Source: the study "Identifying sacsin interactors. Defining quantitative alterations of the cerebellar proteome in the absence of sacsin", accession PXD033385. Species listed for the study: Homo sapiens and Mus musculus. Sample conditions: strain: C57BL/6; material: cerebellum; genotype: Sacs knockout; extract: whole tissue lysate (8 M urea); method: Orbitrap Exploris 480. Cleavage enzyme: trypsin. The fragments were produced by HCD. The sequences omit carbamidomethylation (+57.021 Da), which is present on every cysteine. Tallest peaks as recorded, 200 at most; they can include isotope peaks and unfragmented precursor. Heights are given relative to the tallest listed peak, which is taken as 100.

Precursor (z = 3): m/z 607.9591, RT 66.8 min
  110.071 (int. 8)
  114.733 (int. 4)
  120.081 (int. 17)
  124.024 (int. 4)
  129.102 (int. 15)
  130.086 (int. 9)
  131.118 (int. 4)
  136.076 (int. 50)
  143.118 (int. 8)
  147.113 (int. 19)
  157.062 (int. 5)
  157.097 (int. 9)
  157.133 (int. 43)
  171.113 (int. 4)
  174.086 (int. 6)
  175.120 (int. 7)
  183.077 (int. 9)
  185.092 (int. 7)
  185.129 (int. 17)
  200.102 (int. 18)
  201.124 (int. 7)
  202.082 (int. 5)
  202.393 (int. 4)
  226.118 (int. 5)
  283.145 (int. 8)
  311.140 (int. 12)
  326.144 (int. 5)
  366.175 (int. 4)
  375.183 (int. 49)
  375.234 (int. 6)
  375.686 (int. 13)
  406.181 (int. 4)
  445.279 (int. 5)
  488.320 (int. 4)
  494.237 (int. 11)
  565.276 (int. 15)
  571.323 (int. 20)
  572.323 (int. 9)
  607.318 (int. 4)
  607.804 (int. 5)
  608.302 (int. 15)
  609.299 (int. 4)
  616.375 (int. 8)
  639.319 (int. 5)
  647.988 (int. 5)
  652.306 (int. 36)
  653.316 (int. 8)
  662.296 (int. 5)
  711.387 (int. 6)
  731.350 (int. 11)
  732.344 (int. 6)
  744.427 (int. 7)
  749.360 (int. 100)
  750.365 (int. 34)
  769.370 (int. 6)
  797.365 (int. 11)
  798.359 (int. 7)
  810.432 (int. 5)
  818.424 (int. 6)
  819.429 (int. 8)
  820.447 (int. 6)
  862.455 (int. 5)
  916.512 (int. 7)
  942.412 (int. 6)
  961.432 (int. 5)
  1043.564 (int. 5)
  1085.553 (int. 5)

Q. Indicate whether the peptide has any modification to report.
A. No, none.

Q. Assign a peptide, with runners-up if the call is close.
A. YFLQGMGYIPSASMTR
How sure: confident, 99%
Competing matches: none in contention

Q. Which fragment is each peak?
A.
175.120: y(1) +R
494.237: y(4) +SMT
565.276: y(5) +A
283.145: y(5)^2
652.306: y(6) +S
749.360: y(7) +P
375.183: y(7)^2
862.455: y(8) +I
311.140: b(2) +YF
797.365: b(7)
731.350: y(7)-H2O
732.344: y(7)-NH3
366.175: y(7)-H2O^2
942.412: b(8)-H2O
769.370: a(7)
157.097: int(PS-CO)
185.092: int(PS)
120.081: Imm-F
136.076: Imm-Y
375.686: y(7)^2 iso1
653.316: y(6) iso1
750.365: y(7) iso1

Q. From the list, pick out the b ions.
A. b2 and b7.